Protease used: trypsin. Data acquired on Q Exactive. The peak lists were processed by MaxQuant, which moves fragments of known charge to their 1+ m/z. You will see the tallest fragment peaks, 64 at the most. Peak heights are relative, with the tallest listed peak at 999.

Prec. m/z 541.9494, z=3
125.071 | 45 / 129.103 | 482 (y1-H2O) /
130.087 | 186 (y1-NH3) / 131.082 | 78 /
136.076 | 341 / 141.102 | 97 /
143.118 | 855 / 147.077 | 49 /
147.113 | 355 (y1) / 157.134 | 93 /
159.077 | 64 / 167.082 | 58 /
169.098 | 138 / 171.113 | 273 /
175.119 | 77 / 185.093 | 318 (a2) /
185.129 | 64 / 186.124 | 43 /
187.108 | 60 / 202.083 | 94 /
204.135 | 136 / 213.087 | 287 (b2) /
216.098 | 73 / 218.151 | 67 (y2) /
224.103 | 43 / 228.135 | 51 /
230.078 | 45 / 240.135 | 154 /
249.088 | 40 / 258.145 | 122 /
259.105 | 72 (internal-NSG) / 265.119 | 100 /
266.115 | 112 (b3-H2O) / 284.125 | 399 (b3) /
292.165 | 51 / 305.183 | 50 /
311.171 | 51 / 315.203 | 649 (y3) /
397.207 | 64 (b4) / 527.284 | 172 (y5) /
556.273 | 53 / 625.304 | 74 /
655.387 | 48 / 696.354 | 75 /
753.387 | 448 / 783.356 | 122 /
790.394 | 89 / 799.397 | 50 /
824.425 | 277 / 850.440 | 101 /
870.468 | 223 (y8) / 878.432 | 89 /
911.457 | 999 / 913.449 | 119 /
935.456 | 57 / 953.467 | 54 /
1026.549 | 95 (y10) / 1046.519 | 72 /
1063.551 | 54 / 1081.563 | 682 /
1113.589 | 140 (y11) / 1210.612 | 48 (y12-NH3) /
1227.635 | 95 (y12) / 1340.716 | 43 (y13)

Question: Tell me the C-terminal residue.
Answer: Lysine [K].

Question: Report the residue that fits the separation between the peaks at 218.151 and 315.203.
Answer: They sit 97.052 apart, and that matches proline (P) (residue mass 97.053).

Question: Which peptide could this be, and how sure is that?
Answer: DPALNSGVSQKPDPAK, confident

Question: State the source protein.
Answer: DNA topoisomerase 2-alpha (TOP2A, P11388), residues 1444 to 1459.